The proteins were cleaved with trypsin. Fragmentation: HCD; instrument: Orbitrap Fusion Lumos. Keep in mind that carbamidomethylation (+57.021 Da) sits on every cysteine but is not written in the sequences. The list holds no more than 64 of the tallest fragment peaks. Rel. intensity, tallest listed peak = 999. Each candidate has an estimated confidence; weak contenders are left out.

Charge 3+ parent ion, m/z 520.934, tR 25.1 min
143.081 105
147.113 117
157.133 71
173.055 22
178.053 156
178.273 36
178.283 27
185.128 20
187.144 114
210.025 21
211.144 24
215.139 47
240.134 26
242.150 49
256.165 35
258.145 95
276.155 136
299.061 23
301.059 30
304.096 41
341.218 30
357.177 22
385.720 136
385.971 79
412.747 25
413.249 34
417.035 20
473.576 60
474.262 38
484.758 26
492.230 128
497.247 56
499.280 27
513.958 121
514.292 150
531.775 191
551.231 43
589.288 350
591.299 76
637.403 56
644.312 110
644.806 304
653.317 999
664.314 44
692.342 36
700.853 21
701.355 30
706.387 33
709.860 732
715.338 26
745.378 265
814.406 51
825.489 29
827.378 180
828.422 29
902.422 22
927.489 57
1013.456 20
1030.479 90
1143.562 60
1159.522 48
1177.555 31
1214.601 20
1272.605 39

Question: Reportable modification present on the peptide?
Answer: Negative.

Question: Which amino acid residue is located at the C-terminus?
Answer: Lysine (K)

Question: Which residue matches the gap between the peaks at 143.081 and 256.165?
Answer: Measured gap 113.084 versus residue mass 113.084: a match to leucine or isoleucine (L/I).

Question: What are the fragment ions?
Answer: b2 at 143.081; y1 at 147.113; int. AI-CO at 157.133; int. AI at 185.128; int. IQ at 242.150; b3 at 256.165; y2-H2O at 258.145; y2 at 276.155; int. IQD at 357.177; y12+++ at 473.576; y8++ at 474.262; y4 at 492.230; y9++ at 531.775; y10++ at 589.288; y5 at 591.299; y11-H2O++ at 644.312; y11-NH3++ at 644.806; y11++ at 653.317; y12-H2O++ at 700.853; y12-H2O++ M+1 at 701.355; y12++ at 709.860; y13++ at 745.378

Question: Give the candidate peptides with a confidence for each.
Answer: AAIQDDRSLVSEEK
How sure: 99%